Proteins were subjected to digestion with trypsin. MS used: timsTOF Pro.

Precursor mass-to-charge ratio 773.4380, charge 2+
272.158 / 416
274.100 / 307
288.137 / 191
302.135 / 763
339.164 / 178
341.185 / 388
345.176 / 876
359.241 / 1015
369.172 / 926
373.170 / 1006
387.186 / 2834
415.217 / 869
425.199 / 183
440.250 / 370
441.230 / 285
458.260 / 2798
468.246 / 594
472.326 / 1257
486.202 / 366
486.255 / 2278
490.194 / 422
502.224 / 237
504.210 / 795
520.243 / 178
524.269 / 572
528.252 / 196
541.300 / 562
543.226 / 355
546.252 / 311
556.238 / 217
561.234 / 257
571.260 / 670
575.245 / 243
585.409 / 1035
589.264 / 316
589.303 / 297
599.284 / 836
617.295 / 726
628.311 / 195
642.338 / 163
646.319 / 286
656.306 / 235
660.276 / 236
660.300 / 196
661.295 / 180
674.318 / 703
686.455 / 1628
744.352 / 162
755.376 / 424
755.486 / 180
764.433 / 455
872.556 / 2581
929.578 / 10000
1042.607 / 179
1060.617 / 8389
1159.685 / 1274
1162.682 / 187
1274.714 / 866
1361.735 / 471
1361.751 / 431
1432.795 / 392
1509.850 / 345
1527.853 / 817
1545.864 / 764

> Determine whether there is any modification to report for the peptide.
No, none.

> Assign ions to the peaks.
* 272.158 = b3
* 288.137 = internal VMG
* 302.135 = internal SDV
* 345.176 = internal GVST
* 359.241 = y3
* 373.170 = internal ASDV
* 387.186 = b4
* 458.260 = a5
* 468.246 = b5-H2O
* 472.326 = y4
* 486.255 = b5
* 585.409 = y5
* 589.303 = a6
* 599.284 = b6-H2O
* 617.295 = b6
* 646.319 = a7
* 656.306 = b7-H2O
* 674.318 = b7
* 686.455 = y6
* 755.376 = b8-H2O
* 764.433 = precursor-H2O(2+)
* 872.556 = y8
* 929.578 = y9
* 1042.607 = y10-H2O
* 1060.617 = y10
* 1159.685 = y11
* 1274.714 = y12
* 1361.751 = y13
* 1432.795 = y14
* 1545.864 = precursor

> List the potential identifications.
LASDVMGVSTLIIAR
ID confidence: very high
Other possibilities: none

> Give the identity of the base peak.
The peak at m/z 929.578 belongs to y9, i.e. the last 9 residues (GVSTLIIAR), charge 1+.

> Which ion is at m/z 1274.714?
At m/z 1274.714: y12, corresponding to the last 12 residues (DVMGVSTLIIAR), charge 1+.